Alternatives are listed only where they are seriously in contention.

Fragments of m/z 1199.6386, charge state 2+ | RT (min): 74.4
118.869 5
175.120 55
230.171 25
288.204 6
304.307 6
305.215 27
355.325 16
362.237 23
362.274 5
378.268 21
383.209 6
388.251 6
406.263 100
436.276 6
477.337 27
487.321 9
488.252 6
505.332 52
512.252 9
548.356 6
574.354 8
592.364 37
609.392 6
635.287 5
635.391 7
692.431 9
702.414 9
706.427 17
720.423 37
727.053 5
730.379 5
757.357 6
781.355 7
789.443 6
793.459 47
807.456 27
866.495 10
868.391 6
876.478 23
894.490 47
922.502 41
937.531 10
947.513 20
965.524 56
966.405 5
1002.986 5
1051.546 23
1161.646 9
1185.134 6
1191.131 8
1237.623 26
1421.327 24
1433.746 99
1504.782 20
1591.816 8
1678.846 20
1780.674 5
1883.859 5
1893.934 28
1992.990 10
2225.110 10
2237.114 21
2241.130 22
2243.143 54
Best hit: (tmtpro)-TVSQSSAPVWEESASFLIR
Estimated confidence: very high, 99%
Modified residues: a TMTpro tag on the N-terminus
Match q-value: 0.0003
Organism: Mus musculus
Observed mass: 2397.263 Da
Annotation: 175.120 (y1), 288.204 (y2), 548.356 (y4), 635.391 (y5), 706.427 (y6), 793.459 (y7), 922.502 (y8), 1051.546 (y9), 1237.623 (y10), 1433.746 (y12), 1504.782 (y13), 1591.816 (y14), 1678.846 (y15), 1893.934 (y17), 1992.990 (y18), 406.263 (b1), 505.332 (b2), 592.364 (b3), 720.423 (b4), 807.456 (b5), 894.490 (b6), 965.524 (b7), 1161.646 (b9), 487.321 (b2-H2O), 574.354 (b3-H2O), 702.414 (b4-H2O), 789.443 (b5-H2O), 876.478 (b6-H2O), 947.513 (b7-H2O), 378.268 (a1), 477.337 (a2), 692.431 (a4), 866.495 (a6), 937.531 (a7), 1191.131 (precursor-NH3^2+), 383.209 (int(PVW)), 512.252 (int(PVWE)), 305.215 (intact tag)

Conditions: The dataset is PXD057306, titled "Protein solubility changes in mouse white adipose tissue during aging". Derived from Mus musculus. The proteins were cleaved with trypsin. The measurements used Q Exactive HF as the mass spectrometer and HCD for fragmentation.